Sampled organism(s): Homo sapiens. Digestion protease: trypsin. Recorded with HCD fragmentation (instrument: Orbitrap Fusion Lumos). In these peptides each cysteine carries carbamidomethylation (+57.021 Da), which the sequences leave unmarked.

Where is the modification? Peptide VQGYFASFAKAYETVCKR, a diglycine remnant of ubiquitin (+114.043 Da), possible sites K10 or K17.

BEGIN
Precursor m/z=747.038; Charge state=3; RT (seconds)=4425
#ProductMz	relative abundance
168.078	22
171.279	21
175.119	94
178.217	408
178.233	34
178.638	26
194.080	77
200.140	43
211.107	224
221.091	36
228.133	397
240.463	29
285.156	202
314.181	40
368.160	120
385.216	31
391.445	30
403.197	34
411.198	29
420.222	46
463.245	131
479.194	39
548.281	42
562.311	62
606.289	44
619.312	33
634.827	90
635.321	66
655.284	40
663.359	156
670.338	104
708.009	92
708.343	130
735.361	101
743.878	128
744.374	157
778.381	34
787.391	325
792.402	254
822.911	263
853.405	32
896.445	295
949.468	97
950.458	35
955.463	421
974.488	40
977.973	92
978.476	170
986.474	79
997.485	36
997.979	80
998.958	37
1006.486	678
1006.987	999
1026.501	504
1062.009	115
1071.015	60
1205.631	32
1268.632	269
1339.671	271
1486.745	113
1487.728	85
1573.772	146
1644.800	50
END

The modification lies on K10, hence VQGYFASFAK[GG]AYETVCKR. K10 accounts for y6 at 792.402, y7 at 955.463 and y8 at 1026.501, which K17 cannot do.

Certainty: 99%
What each peak is: 175.119 (y1); 463.245 (y3); 562.311 (y4); 663.359 (y5); 792.402 (y6); 955.463 (y7); 1026.501 (y8); 1268.632 (y9); 634.827 (y9 2+); 1339.671 (y10); 670.338 (y10 2+); 1486.745 (y11); 743.878 (y11 2+); 1573.772 (y12); 787.391 (y12 2+); 1644.800 (y13); 822.911 (y13 2+); 896.445 (y14 2+); 977.973 (y15 2+); 1006.486 (y16 2+); 228.133 (b2); 285.156 (b3); 735.361 (y11-NH3 2+); 778.381 (y12-H2O 2+); 997.485 (y16-H2O 2+); 997.979 (y16-NH3 2+); 1062.009 (y17-NH3 2+); 211.107 (b2-NH3); 200.140 (a2); 221.091 (int(GY)); 314.181 (int(AK[GG])); 368.160 (int(GYF)); 385.216 (int(AK[GG]A)); 548.281 (int(SFAK[GG])); 606.289 (int(K[GG]AYE)); 744.374 (y11 2+ iso1); 978.476 (y15 2+ iso1); 1006.987 (y16 2+ iso1)